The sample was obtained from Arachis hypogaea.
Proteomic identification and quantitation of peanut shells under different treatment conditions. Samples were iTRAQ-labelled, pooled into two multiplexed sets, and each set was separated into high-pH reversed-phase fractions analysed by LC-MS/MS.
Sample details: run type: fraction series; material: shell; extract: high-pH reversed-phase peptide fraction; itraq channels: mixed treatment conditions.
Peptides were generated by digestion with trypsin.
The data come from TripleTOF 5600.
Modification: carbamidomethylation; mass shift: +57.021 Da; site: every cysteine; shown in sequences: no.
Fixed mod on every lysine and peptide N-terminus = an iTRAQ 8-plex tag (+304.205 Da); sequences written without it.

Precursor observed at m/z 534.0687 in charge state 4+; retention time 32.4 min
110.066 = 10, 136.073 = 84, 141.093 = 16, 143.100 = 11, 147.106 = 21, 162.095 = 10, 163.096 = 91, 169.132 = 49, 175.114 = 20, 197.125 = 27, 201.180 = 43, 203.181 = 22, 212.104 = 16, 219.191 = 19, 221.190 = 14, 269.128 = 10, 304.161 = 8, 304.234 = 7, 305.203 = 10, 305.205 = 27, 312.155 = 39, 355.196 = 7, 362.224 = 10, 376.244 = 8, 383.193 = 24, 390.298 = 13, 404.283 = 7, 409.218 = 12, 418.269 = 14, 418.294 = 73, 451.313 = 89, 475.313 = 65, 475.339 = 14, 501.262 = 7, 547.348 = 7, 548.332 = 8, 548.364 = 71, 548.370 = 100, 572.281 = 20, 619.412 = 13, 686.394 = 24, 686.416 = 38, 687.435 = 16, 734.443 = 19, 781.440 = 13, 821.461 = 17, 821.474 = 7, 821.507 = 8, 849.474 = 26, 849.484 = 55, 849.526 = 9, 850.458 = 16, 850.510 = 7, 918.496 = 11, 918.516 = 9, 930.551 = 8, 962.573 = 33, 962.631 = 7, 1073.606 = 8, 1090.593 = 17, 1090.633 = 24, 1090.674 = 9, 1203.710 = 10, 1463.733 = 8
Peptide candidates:
1. LGPNYLQIPVN[Deamidated]APK (prob. 70%)
2. LGPNYLQLPVN[Deamidated]APK (prob. 30%)
Mass alone cannot separate the I and L versions.
Neutral mass: 2132.246 Da
Labelled peaks, assuming the first: imm. Y 136.073 | internal PN 212.104 | internal PVN[Deamidated] 312.155 | internal PVN[Deamidated]A 383.193 | a1 390.298 | b1 418.294 | y1 451.313 | b2 475.313 | y2 548.370 | y3 619.412 | b4 686.416 | y4 734.443 | y11++ 781.440 | y12-NH3++ 821.461 | b5 849.474 | y6 930.551 | b6 962.573 | b7-NH3 1073.606 | b7 1090.633 | b8 1203.710